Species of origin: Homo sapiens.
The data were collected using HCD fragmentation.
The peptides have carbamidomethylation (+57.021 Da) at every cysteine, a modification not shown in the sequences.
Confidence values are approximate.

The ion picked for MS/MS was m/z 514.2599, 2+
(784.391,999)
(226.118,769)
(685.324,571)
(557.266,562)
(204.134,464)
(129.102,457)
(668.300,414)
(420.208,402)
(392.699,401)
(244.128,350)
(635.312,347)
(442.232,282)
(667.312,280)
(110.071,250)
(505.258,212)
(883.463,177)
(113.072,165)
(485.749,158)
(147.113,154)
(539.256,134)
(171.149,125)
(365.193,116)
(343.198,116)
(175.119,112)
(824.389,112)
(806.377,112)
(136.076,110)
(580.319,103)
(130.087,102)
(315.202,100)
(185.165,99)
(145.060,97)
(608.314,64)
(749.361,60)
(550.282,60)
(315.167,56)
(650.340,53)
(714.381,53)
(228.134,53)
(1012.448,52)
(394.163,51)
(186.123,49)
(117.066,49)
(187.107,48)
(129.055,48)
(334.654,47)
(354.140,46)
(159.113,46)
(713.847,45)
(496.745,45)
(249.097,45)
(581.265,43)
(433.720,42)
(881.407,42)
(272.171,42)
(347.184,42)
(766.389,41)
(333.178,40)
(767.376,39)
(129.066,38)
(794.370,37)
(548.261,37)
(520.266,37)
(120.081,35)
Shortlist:
* GSVVQHSEGK (prob. 99%)
Modified residues: none
Molecular formula: C42H70N14O16
Calculated monoisotopic mass: 1026.5094 Da
Precursor error: -4.1 ppm
Bond coverage: 9 of 9
From protein: 26S proteasome non-ATPase regulatory subunit 9 (PSMD9, O00233)
Position in protein: 177-186
Protein's organism: Homo sapiens
Annotated peaks: y7+ at 784.39 | b3-H2O+ at 226.12 | y6+ at 685.32 | y5+ at 557.27 | y2+ at 204.13 | y1-H2O+ at 129.10 | y6-NH3+ at 668.30 | y4+ at 420.21 | y7++ at 392.70 | b3+ at 244.13 | y8++ at 442.23 | y6-H2O+ at 667.31 | H immonium at 110.07 | precursor-H2O++ at 505.26 | y8+ at 883.46 | y9++ at 485.75 | y1+ at 147.11 | y5-H2O+ at 539.26 | int(VQH) at 365.19 | b4+ at 343.20 | b8+ at 824.39 | b8-H2O+ at 806.38 | a6+ at 580.32 | y1-NH3+ at 130.09 | a4+ at 315.20 | b2+ at 145.06 | b6+ at 608.31 | y3-H2O+ at 315.17 | int(VQ) at 228.13 | y2-H2O+ at 186.12 | a2+ at 117.07 | y2-NH3+ at 187.11 | y6-NH3++ at 334.65 | int(HSE) at 354.14 | y8-NH3++ at 433.72 | b9+ at 881.41 | y7-H2O+ at 766.39 | y3+ at 333.18